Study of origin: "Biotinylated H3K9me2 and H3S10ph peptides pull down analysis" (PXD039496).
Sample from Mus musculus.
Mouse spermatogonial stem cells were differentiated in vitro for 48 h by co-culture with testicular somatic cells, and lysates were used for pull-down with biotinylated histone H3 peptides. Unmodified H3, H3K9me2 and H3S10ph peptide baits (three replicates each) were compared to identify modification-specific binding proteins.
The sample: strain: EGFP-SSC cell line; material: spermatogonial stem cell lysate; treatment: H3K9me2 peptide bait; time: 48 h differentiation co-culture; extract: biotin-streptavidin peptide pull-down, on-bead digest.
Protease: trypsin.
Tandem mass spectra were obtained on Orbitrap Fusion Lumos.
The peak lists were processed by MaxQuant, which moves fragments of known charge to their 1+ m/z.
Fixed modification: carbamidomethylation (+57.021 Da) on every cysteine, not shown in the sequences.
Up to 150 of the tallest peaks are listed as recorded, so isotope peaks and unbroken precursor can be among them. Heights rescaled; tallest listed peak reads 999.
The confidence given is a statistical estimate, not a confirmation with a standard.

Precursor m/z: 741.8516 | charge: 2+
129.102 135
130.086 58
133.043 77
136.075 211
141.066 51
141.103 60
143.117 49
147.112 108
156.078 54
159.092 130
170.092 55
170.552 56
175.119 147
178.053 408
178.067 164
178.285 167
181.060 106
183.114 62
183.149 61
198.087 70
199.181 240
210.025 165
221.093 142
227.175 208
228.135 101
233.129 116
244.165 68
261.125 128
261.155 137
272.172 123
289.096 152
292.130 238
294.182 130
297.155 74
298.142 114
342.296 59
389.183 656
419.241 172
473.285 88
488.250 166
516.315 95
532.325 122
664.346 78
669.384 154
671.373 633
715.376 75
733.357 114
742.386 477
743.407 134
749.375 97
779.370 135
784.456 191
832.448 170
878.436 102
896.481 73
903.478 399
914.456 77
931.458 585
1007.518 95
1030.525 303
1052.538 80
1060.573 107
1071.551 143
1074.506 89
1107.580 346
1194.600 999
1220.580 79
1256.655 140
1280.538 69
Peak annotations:
mz,ion
175.119,y1 +R
272.172,y2 +P
419.241,y3 +F
532.325,y4 +L
669.384,y5 +H
832.448,y6 +Y
903.478,y7 +A
1107.580,y9 +GF
1194.600,y10 +S
289.096,b2 +CQ
133.043,a1
292.130,internal SGF
136.075,Imm-Y
Proposed sequence: CQSGFAYHLFPR
Match confidence: almost certain
Alternatives: none found
Modifications: only the fixed ones
Elemental formula: C68H95N19O17S
Calculated monoisotopic mass: 1481.6874 Da
Precursor error: +0.8 ppm
Bonds covered: 9 of 11
Source protein: ATP-dependent RNA helicase DHX30 (Dhx30, Q99PU8)
Measured neutral mass: 1481.689 Da
Order not shown by the fragments: C1-Q2, G4-F5